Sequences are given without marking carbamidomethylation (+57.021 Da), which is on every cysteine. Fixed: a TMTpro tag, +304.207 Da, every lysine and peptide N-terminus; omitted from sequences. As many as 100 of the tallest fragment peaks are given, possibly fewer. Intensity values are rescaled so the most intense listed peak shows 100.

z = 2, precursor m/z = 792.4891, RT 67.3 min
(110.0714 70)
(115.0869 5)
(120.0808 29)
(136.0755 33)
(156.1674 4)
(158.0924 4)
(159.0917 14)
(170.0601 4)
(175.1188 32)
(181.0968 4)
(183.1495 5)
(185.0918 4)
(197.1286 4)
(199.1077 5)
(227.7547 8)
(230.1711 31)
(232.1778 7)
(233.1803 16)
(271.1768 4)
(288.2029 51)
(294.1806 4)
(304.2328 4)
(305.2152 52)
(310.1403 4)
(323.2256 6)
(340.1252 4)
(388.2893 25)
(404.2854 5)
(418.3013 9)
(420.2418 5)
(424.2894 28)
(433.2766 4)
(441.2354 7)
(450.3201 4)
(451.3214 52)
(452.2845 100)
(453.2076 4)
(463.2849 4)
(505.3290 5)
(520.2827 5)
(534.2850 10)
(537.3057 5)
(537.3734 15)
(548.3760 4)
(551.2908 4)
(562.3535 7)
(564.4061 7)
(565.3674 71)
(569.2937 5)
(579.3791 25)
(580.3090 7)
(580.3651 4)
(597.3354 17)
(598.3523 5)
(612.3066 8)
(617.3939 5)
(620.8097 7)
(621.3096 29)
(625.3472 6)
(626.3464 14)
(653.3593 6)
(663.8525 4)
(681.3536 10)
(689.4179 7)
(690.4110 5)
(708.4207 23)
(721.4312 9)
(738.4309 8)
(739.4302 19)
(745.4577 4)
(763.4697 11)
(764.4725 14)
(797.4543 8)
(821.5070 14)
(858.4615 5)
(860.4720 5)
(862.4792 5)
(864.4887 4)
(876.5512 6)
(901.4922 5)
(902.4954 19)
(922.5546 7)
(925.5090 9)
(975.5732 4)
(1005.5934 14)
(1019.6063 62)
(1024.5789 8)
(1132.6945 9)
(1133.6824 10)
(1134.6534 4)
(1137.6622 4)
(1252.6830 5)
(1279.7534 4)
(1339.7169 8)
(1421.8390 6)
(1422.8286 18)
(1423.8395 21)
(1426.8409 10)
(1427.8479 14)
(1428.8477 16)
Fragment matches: y1 451.3214, y2 579.3791, y3 708.4207, y4 821.5070, y5 922.5546, y6 1019.6063, y7 1132.6945, b1 452.2845, b2 565.3674, b4 763.4697, b5 876.5512, b6 1005.5934, y2-17 562.3535, y3-18 690.4110, b4-18 745.4577, a1 424.2894, a2 537.3734, int(PTLE) 441.2354, int(PTLEQ) 569.2937, imm F 120.0808, whole tag 305.2152
Rank 1: FLPTLEQK
Match probability: 99%
Other candidates: none
Intensity explained: 41%; Cleavages seen: 7 of 7; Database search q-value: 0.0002; Precursor neutral mass: 1582.964 Da; Order not shown by the fragments: none

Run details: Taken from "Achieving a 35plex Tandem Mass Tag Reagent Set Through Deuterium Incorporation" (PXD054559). Species: Homo sapiens. The peptides come from proteins digested with trypsin. These are HCD spectra.